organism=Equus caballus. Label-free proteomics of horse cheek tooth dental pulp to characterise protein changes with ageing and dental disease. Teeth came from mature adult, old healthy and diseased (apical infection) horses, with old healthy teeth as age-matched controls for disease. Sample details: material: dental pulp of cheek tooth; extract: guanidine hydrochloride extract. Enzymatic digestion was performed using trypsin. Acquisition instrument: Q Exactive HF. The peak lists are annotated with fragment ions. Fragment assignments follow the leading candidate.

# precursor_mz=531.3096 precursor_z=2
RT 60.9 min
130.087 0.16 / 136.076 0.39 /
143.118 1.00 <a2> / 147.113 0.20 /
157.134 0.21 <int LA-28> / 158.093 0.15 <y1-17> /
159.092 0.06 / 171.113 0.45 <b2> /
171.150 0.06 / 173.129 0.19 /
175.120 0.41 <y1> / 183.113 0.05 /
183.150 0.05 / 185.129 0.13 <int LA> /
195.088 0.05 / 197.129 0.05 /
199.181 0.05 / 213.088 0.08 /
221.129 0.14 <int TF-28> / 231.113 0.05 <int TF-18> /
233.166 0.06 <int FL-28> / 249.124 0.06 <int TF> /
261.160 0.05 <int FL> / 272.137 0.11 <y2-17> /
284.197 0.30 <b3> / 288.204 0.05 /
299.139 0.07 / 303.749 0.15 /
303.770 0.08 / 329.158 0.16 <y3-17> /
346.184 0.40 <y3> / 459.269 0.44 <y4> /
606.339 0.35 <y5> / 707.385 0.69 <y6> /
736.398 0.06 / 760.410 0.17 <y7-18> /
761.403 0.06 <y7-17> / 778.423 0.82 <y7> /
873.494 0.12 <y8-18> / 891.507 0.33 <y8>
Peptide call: GILATFLGNR
Chance of being right: 99%
Mods: none | Elemental formula: C48H80N14O13 | Theoretical neutral mass: 1060.6029 Da | Error: +1.6 ppm | Matched intensity: 78% | Protein: Alpha-1-antitrypsin (Spi2-10, B5BV09) | Organism: Equus caballus | Observed mass: 1060.605 Da | Stretches of unproven order: G1-I2, G8-N9